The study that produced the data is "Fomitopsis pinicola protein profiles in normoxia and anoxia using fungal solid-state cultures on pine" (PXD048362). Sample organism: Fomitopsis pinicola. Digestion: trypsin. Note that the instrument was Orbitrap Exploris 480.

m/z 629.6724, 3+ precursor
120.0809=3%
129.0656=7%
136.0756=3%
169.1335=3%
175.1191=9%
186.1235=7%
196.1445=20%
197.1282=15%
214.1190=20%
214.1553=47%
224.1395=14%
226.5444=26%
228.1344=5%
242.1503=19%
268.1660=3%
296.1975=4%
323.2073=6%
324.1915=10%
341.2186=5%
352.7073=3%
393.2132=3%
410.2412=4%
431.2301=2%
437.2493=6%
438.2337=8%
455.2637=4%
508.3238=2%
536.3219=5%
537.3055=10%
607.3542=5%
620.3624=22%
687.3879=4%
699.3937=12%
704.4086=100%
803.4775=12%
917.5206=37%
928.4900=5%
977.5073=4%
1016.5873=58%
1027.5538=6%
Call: VQFDPPLLGYEEVKPR - 70%; alternatively QLVNLETALNNAMAKEK - 10%
More than one sequence is compatible with the scan.
Precursor neutral mass: 1885.995 Da
Peak identities (best match):
120.0809,imm. F
136.0756,imm. Y
175.1191,y1
228.1344,b2
699.3937,y12++
977.5073,y8